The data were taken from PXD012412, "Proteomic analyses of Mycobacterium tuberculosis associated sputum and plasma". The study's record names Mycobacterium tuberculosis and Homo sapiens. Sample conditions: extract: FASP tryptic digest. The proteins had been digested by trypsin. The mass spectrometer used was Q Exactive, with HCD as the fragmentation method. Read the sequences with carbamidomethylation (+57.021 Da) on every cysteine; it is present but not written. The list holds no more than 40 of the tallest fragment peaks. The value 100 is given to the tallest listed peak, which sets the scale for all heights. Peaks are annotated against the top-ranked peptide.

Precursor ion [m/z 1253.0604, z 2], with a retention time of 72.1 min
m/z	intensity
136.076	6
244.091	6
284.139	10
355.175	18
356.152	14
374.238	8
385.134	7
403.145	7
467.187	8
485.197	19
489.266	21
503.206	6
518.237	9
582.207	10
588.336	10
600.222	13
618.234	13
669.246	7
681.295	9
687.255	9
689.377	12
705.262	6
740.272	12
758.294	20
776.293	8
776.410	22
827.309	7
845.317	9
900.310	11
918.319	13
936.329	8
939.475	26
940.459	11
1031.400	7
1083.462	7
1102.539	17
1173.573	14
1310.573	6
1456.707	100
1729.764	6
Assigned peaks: y_3+ +QVK = 374.238; y_4+ +D = 489.266; y_5+ +V = 588.336; y_6+ +T = 689.377; y_7+ +S = 776.410; y_8+ +Y = 939.475; y_9+ +Y = 1102.539; y_10+ +A = 1173.573; y_12+ +PW = 1456.707; b_6+ = 503.206; b_7+ +D = 618.234; b_8+ +S = 705.262; b_9+ +A = 776.293; b_10+ +C = 936.329; b_5-H2O+ = 356.152; b_6-H2O+ = 485.197; b_7-H2O+ = 600.222; b_8-H2O+ = 687.255; b_9-H2O+ = 758.294; b_10-H2O+ = 918.319; b_11-H2O+ = 1031.400; int DQ = 244.091; int PW = 284.139; int PWA = 355.175; int GTED = 403.145; int PWAY = 518.237; int PWAYY = 681.295; Imm-Y = 136.076
Rank 1: SGAGTEDSACIPWAYYSTVDQVK - firm
PTMs: only the fixed ones; Molecular formula: C109H161N27O39S; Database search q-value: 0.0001; Source protein: Ceruloplasmin (CP, P00450); Position in protein: 865-887; Species: Homo sapiens; Neutral mass: 2504.106 Da; Order not shown by the fragments: S1-E6, P12-W13, Q21-K23